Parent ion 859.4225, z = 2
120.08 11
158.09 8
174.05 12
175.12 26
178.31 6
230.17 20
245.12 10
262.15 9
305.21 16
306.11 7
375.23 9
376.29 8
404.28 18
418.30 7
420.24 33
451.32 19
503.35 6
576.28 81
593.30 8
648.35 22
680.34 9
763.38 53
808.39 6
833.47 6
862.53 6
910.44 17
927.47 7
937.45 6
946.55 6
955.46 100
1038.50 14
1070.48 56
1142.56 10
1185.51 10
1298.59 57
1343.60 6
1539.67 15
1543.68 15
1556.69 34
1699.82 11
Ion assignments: {"120.08": "imm F", "158.09": "y_1-17", "175.12": "y_1", "245.12": "y_2-17", "262.15": "y_2", "305.21": "intact tag", "306.11": "SW(diox) internal", "375.23": "y_3", "420.24": "b_1", "576.28": "y_4-17", "593.30": "y_4", "648.35": "b_3", "680.34": "y_5", "763.38": "b_4", "808.39": "y_6", "910.44": "b_5", "937.45": "y_7-18", "955.46": "y_7", "1038.50": "b_6", "1070.48": "y_8", "1185.51": "y_9", "1298.59": "y_10", "1343.60": "b_8"}
Sequences that fit:
#1 (tmtpro)-DLDDFQSW(diox)LSR	fairly high
Precursor error: +1.4 ppm | Bond coverage: 10 of 10 | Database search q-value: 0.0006 | From protein: Spectrin beta chain, non-erythrocytic 1 (Sptbn1, Q62261) | Protein's organism: Mus musculus | Neutral mass: 1716.830 Da | Stretches of unproven order: none

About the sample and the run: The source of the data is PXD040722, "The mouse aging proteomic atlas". Sample from Mus musculus. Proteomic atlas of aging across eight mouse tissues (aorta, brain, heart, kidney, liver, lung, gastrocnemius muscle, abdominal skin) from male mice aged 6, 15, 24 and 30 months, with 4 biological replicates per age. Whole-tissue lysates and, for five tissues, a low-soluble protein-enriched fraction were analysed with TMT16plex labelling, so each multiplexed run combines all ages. Conditions of this sample: strain: C57BL/6J; genotype: wild type; mixed in run: ages 6, 15, 24 and 30 months. The proteins had been digested by trypsin. Instrument | Orbitrap Fusion Lumos.